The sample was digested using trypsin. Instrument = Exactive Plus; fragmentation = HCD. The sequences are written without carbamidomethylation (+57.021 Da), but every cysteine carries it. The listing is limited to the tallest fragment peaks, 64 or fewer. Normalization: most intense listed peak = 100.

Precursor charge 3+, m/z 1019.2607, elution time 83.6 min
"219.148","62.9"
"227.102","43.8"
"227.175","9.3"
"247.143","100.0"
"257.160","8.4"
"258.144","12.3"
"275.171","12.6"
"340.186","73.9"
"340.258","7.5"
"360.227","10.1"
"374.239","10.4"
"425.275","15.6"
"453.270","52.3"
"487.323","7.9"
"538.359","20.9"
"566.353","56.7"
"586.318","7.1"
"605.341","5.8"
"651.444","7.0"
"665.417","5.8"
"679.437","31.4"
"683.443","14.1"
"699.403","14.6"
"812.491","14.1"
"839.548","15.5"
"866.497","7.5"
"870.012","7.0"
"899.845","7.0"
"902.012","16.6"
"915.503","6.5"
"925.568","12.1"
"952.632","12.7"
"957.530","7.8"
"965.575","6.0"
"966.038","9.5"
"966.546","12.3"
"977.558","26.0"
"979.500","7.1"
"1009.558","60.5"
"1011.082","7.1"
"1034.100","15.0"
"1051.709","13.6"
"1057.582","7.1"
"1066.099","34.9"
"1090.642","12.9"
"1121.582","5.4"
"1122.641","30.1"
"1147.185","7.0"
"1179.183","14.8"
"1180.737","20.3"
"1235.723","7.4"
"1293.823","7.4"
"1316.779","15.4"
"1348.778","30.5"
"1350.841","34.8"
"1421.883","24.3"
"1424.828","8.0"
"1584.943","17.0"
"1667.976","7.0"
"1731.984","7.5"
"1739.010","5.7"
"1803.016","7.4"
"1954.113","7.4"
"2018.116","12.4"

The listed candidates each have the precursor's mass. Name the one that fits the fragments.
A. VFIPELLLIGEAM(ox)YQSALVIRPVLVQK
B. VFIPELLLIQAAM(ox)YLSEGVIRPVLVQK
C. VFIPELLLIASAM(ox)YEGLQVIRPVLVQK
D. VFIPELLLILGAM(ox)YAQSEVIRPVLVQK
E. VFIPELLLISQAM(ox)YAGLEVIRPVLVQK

E: VFIPELLLISQAM(ox)YAGLEVIRPVLVQK.

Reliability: very strong, 99%
Marked peaks: {"219.148": "a2", "227.102": "int. PE", "227.175": "int. LL", "247.143": "b2", "257.160": "y2-H2O", "258.144": "y2-NH3", "275.171": "y2", "340.186": "int. IPE", "340.258": "int. LLL", "360.227": "b3", "374.239": "y3", "453.270": "int. IPEL", "487.323": "y4", "566.353": "int. PELLL", "586.318": "b5", "679.437": "int. PELLLI", "683.443": "y6", "699.403": "b6", "812.491": "b7", "839.548": "y7", "866.497": "y15++", "870.012": "y16-CH4SO++", "902.012": "y16++", "925.568": "b8", "952.632": "y8", "957.530": "y17-NH3++", "966.038": "y17++", "966.546": "y17++ M+1", "977.558": "y18-CH4SO++", "1009.558": "y18++", "1034.100": "y19-CH4SO++", "1057.582": "y19-NH3++", "1066.099": "y19++", "1090.642": "y20-CH4SO++", "1122.641": "y20++", "1147.185": "y21-CH4SO++", "1179.183": "y21++", "1180.737": "y10", "1235.723": "y22++", "1293.823": "y11", "1316.779": "y24-CH4SO++", "1348.778": "y24++", "1350.841": "y12", "1421.883": "y13", "1584.943": "y14", "1667.976": "y15-CH4SO", "1731.984": "y15", "1739.010": "y16-CH4SO", "1803.016": "y16", "1954.113": "y18-CH4SO", "2018.116": "y18"}